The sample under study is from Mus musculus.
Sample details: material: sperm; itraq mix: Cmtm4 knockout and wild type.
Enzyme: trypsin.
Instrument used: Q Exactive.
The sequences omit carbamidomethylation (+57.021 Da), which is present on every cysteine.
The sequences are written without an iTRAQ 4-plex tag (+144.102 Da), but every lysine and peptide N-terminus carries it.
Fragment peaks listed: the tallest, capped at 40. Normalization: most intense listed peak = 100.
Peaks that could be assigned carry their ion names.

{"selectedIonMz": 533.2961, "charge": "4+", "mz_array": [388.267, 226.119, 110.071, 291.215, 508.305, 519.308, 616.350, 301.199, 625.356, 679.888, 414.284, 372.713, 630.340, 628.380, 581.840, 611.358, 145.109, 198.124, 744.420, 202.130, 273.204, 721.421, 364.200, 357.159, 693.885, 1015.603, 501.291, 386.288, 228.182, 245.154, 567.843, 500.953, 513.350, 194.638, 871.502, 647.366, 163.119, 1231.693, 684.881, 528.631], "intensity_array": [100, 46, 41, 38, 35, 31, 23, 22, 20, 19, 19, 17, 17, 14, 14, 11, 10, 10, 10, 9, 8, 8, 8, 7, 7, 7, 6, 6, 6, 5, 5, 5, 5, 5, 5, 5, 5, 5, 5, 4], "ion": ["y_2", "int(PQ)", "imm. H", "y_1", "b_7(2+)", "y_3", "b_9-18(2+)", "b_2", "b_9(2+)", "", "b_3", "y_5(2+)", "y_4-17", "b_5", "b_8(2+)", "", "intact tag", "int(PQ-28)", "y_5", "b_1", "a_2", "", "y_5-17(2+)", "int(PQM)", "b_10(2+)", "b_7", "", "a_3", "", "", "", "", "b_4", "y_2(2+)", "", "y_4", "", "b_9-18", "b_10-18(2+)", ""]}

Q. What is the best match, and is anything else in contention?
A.
- GVIVDKDFSHPQMPK (confidence 0.99)

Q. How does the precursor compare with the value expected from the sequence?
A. The calculated m/z equals 533.2990; accordingly, the error equals -5.4 ppm.

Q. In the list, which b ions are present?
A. b1, b2, b3, b4, b5, b7, b8, b9 and b10.

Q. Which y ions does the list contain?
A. y1, y2, y3, y4 and y5.